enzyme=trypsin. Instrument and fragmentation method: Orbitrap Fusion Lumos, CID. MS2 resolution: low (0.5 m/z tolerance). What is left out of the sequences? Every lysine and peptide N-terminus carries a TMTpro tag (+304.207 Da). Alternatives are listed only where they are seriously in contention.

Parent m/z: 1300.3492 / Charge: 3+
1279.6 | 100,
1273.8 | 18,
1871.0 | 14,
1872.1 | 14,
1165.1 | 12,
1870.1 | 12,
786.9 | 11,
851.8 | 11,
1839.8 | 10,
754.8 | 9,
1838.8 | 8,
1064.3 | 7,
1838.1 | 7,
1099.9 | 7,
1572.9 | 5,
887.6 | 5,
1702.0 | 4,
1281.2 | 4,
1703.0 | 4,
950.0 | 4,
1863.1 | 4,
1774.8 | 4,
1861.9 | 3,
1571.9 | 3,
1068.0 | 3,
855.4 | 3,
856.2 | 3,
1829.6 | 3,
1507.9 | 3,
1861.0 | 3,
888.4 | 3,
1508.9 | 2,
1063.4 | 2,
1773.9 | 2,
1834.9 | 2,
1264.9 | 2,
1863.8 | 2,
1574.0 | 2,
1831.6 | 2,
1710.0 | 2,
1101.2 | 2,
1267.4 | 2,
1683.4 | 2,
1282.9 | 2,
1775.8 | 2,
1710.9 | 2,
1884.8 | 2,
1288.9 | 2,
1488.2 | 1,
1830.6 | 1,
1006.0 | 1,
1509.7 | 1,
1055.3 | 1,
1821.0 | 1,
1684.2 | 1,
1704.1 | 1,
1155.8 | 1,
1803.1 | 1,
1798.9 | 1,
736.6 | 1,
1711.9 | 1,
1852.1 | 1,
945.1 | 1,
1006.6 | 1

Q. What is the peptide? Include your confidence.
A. TELNYKNTEPVLDSDGSYFM(ox)YSKLR (very strong)

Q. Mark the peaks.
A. 1264.9 -> y(7)+ | 1571.9 -> y(10)+ | 1773.9 -> y(12)+ | 887.6 -> y(12)++ | 1572.9 -> b(8)+ | 1702.0 -> b(9)+ | 851.8 -> b(9)++ | 1165.1 -> b(15)++ | 1870.1 -> a(11)+ | 786.9 -> b(8)++ or y(10)++ | 1574.0 -> b(8)+ 13C | 1703.0 -> b(9)+ 13C

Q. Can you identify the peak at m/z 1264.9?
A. The signal at m/z 1264.9 corresponds to y(7)+, namely the last 7 residues (FMYSKLR), charge 1+.

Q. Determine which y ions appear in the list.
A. y7, y10 and y12.

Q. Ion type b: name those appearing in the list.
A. b8, b9 and b15.